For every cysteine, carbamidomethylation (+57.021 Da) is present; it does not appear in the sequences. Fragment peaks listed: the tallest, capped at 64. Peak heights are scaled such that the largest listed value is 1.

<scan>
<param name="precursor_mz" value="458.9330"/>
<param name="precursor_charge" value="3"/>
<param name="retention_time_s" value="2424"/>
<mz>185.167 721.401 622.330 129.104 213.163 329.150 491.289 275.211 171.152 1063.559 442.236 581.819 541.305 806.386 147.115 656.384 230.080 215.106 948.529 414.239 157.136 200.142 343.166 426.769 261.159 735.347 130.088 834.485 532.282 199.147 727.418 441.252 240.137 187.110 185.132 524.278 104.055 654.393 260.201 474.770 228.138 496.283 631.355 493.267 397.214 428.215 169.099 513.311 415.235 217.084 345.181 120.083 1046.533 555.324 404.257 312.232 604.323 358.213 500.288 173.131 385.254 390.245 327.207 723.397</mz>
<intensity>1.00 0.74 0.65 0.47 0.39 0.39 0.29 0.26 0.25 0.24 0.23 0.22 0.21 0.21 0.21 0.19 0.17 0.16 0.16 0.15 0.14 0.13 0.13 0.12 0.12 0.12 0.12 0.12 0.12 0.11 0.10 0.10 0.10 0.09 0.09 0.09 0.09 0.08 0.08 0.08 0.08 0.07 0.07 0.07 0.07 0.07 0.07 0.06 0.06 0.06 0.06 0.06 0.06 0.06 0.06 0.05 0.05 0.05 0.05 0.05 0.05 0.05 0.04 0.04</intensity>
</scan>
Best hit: IVVDNIVMSEKK
Estimated confidence: 0.99
Precursor mass error: +13.3 ppm
Intensity explained: 77%
Cleavages seen: 11 of 11
Observed mass: 1373.777 Da
Order taken from the database: none
Matched peaks: immonium M 104.06; y1-H2O 129.10; y1-NH3 130.09; y1 147.12; internal VV-CO 171.15; a2 185.17; internal VD-CO 187.11; internal VV 199.15; internal NI-CO 200.14; b2 213.16; internal VD 215.11; internal SE 217.08; internal NI 228.14; internal DN 230.08; y2 275.21; b3 312.23; internal NIV 327.21; internal VDN 329.15; internal DNI 343.17; internal SEK 345.18; y3 404.26; internal VDNI 442.24; y8++ 474.77; y4 491.29; a5 513.31; b5-NH3 524.28; y9++ 532.28; b5 541.31; y10++ 581.82; y5-H2O 604.32; y5 622.33; y11++ 631.36; b6 654.39; y6 721.40; y7 834.49; y8 948.53; y9-NH3 1046.53; y9 1063.56

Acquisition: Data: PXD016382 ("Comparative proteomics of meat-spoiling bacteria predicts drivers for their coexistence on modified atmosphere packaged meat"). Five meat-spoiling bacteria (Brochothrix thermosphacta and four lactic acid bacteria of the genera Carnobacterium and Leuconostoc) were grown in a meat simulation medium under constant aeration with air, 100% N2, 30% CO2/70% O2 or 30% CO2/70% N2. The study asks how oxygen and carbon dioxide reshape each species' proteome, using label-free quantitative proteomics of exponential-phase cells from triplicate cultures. The enzyme used for digestion was trypsin. Tandem mass spectra were obtained on Q Exactive HF-X by means of HCD fragmentation.